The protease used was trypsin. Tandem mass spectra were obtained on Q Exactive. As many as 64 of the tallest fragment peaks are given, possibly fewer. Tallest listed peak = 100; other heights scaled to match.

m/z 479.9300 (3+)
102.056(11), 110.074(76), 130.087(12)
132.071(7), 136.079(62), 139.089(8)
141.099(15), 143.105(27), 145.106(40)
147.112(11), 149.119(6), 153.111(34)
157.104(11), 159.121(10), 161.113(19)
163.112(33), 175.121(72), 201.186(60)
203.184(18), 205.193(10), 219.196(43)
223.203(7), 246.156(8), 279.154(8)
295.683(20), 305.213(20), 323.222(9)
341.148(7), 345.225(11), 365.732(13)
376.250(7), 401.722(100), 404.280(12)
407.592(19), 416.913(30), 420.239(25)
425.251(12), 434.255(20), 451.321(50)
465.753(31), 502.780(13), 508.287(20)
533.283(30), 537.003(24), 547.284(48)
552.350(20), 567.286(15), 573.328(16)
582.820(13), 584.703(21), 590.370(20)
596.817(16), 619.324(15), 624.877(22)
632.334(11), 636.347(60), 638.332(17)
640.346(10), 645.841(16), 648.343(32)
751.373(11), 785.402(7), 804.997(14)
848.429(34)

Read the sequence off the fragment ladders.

At charge 3+, a precursor m/z of 479.9300 gives a neutral mass of 1436.768 Da.

In the y series, reading runs from the C-terminus and begins at water plus a proton (19.018):
y1 175.121: +156.103 = R
y2 246.156: +71.035 = A
y3 345.225: +99.069 = V
y4 508.287: +163.062 = Y
y5 636.347: +128.060 = Q
y6 751.373: +115.026 = D
y7 848.429: +97.056 = P
Last y ion to MH+: 589.35 = possibly E + R, or V + W, after taking off the terminal +304.21

Reading, N- to C-terminus: [589.35 Da]PDQYVAR (unresolved stretches are given as masses).

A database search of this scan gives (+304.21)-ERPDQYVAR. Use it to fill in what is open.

Gap 589.35 -> (+304.21)-ER (589.349)
Peptide mass: 1436.768 Da (calculated).

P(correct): 0.99
Matched peaks: {"b4^2": 401.722, "y1": 175.121, "y5": 636.347, "b6^2": 547.284, "y7": 848.429, "b5^2": 465.753, "b1": 434.255, "b2^2": 295.683, "y4": 508.287, "whole tag": 305.213, "b2-NH3": 573.328, "b7^2": 596.817, "y5-NH3": 619.324, "y3": 345.225, "y6": 751.373, "b8^2": 632.334, "Imm-E": 102.056, "y2": 246.156, "internal-PDQ": 341.148, "b4-NH3": 785.402}